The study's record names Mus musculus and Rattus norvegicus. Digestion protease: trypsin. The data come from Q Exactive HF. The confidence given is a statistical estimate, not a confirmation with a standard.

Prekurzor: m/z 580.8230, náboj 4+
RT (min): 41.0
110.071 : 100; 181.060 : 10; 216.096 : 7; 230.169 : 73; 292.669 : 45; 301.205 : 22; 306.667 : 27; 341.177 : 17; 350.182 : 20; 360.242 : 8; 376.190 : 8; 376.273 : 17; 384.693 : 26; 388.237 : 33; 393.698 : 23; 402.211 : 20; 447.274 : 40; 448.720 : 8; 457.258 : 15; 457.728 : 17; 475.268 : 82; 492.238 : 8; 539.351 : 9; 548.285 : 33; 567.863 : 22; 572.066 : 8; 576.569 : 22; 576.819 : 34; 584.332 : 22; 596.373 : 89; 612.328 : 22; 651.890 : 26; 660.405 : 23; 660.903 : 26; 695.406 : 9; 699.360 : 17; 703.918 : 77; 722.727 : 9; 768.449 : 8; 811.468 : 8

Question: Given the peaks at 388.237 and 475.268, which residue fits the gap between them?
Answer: The residue matching the gap of 87.031 is serine (S), residue mass 87.032.

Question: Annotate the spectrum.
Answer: y1 (376.27), y6^2+ (539.35), y7^2+ (567.86), y8^2+ (596.37), y9^2+ (660.41), y10^2+ (703.92), y12^2+ (811.47), b1 (301.21), b2 (388.24), b3 (475.27), b4 (612.33), b4^2+ (306.67), b5 (699.36), b5^2+ (350.18), b6^2+ (393.70), b7^2+ (457.73), y9-NH3^2+ (651.89), y10-NH3^2+ (695.41), b3-H2O (457.26), b5-H2O^2+ (341.18), b6-H2O^2+ (384.69), b7-H2O^2+ (448.72), b8-H2O^2+ (492.24), a2 (360.24), a3 (447.27), a4 (584.33), parent-NH3^4+ (576.57), SQ internal (216.10), immonium H (110.07), tag ion (230.17), parent-NH3^4+ 13C (576.82), y9^2+ 13C (660.90)

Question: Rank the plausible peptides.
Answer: (tmt)-ASSHSSQSQGGGSVTK(tmt)K(tmt)
Est. probability: 0.99
Other candidates: none found

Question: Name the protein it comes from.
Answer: Prelamin-A/C (Lmna, P48678, Mus musculus), residues 402 to 418; number of other genes with the same peptide: 2.

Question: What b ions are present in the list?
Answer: b1, b2, b3, b4, b5, b6 and b7.